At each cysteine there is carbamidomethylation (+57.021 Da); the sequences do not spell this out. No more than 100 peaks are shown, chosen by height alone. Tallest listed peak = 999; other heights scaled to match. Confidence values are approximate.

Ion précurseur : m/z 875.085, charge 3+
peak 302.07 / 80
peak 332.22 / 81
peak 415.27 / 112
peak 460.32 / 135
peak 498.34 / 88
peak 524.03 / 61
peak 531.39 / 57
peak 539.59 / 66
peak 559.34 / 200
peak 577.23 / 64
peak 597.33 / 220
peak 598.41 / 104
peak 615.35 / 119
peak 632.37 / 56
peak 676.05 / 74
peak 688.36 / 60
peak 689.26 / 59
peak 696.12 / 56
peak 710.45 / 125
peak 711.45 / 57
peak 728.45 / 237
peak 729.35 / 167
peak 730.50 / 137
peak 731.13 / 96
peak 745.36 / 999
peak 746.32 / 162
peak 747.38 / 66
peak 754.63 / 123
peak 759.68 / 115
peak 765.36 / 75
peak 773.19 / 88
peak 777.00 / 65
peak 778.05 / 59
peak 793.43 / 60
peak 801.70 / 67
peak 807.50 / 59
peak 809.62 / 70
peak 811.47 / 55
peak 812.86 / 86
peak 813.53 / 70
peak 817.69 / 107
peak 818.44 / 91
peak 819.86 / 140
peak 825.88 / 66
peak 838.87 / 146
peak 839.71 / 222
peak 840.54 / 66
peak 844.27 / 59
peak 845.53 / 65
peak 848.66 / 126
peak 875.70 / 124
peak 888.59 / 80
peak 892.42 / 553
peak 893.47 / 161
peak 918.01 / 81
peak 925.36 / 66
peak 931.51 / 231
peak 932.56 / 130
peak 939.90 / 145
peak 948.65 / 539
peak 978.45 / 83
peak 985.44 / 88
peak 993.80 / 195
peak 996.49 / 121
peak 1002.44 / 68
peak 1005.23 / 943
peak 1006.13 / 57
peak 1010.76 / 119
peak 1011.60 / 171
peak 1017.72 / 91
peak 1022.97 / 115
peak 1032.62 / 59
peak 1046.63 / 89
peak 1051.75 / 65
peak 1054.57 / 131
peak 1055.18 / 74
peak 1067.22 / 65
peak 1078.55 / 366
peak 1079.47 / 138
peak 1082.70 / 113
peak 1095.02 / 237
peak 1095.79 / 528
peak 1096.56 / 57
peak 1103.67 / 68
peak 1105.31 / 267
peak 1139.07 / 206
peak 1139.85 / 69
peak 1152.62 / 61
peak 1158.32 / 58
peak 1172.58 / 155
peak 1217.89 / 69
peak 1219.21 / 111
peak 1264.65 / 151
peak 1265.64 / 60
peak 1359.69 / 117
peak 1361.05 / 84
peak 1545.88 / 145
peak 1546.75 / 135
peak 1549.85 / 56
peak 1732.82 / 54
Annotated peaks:
302.07,b3
332.22,y3
415.27,b4
460.32,y4
498.34,b5-H2O
559.34,y5
597.33,b6-H2O
598.41,b6-H2O M+1
615.35,b6
688.36,y6
710.45,b7-H2O
711.45,b7-H2O M+1
728.45,b7
745.36,y7
746.32,y7 M+1
819.86,y13++
892.42,y8
893.47,y8 M+1
948.65,y15++
985.44,b9
1005.23,y16++
1054.57,y17++
1078.55,y9
1079.47,y9 M+1
1082.70,b18++
1105.31,y18++
1152.62,y19-H2O++
1264.65,y10
1265.64,y10 M+1
1359.69,b12
1545.88,b13
1546.75,b13 M+1
Leading candidate: SDVITVLEQQDMWWFGEVQGQK
Certainty: 99%
Chemical formula: C118H175N29O37S
Matched intensity: 50%
Cleavages seen: 14 of 21

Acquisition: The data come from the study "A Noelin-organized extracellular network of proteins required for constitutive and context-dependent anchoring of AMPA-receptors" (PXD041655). Organisms in this study: Mus musculus and Rattus norvegicus. Recorded for this sample: method: Orbitrap Elite, nanoLC-MS/MS, CID top-10, positive; genotype: wild type; treatment: affinity purification with anti-GluA1-4 antibody mix. The protease here was trypsin. The experiment used CID for fragmentation. Expect fragment mass errors of up to 0.5 m/z.